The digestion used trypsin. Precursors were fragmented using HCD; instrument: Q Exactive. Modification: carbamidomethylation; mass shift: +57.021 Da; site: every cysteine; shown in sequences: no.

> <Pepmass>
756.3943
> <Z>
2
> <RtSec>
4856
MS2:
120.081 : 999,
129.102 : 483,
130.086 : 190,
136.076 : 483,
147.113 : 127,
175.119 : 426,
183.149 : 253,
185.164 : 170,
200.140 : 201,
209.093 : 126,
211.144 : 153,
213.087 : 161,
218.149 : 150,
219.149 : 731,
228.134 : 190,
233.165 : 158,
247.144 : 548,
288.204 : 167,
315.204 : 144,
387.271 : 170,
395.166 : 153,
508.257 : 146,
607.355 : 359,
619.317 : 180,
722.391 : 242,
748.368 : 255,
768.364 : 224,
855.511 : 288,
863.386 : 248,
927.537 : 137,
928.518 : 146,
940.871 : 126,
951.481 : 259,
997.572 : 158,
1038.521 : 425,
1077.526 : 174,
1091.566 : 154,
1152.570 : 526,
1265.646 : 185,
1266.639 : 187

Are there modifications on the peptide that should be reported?
None.

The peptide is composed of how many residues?
13 amino acid residues.

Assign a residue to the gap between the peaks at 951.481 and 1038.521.
Here the gap is 87.040, a match for serine (S) with its residue mass of 87.032.

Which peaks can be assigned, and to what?
y(1) +R (175.119), y(2) +L (288.204), y(3) +V (387.271), y(5) +GY (607.355), y(8) +TQD (951.481), y(9) +S (1038.521), y(10) +N (1152.570), y(11) +L (1265.646), b(2) +VF (247.144), a(2) (219.149), LN-CO internal (200.140), LN internal (228.134), imm. F (120.081), imm. Y (136.076), y(11) isotope (1266.639)

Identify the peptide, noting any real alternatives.
* VFLNSTQDGYVLR	almost certain

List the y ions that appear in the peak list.
y1, y2, y3, y5, y8, y9, y10 and y11.